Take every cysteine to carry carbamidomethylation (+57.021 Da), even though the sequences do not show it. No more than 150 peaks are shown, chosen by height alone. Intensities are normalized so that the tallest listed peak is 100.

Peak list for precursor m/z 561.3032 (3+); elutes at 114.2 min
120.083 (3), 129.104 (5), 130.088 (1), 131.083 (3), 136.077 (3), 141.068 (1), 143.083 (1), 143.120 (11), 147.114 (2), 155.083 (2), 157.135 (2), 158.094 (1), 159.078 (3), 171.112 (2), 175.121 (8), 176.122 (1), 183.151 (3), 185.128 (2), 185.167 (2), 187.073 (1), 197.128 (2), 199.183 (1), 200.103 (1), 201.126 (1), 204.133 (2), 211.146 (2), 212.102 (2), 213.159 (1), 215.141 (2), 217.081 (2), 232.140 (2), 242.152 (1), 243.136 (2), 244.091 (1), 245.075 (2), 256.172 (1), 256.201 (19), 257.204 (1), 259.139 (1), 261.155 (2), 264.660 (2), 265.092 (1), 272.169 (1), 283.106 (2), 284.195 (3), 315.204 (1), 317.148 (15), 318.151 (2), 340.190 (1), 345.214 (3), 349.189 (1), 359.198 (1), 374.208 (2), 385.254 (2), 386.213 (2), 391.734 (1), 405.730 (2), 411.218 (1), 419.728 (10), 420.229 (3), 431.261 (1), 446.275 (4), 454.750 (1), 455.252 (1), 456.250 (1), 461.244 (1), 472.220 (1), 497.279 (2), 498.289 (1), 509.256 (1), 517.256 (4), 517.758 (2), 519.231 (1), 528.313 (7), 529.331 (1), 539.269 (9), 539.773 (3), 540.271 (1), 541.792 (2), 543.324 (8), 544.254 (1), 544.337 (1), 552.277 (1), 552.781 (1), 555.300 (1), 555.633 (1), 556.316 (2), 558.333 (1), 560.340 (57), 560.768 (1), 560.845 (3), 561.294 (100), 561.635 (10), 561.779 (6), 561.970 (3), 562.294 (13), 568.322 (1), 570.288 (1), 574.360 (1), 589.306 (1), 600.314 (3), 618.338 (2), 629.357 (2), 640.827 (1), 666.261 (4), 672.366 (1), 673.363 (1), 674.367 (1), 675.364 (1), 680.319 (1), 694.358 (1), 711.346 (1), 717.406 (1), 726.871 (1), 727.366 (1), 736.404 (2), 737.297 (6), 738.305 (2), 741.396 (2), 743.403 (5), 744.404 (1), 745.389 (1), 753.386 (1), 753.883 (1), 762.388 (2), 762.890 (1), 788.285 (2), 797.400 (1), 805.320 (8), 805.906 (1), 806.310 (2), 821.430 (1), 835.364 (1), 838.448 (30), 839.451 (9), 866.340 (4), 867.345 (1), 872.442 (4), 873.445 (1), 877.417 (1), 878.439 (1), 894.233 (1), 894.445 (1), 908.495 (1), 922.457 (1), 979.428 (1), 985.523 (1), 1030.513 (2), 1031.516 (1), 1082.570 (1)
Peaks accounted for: 175.121 -> y1, 543.324 -> y5, 743.403 -> y7, 446.275 -> y4, 872.442 -> y8, 600.314 -> b6, 541.792 -> y10 2+, 197.128 -> b2-CH4SO, 405.730 -> b8 2+, 158.094 -> y1-NH3, 272.169 -> y5 2+, 672.366 -> y6, 472.220 -> b5, 744.404 -> y7 13C, 873.445 -> y8 13C, 985.523 -> y9, 461.244 -> b9-H2O 2+, 349.189 -> b7 2+, 570.288 -> b11 2+, 555.633 -> precursor-H2O 3+ 13C, 1082.570 -> y10, 555.300 -> precursor-H2O 3+, 176.122 -> y1 13C, 745.389 -> b15-H2O 2+, 922.457 -> b9-NH3
Best candidate: M(+15.99)IGAT(-18.01)KPLEAEPGTIR (confidence 75%)
Neutral mass: 1680.888 Da

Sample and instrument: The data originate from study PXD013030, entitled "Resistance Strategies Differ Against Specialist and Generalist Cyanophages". The sample: organism: Synechococcus; treatment: cyanophage infection. Digested with trypsin. Recorded with HCD fragmentation (instrument: Q Exactive).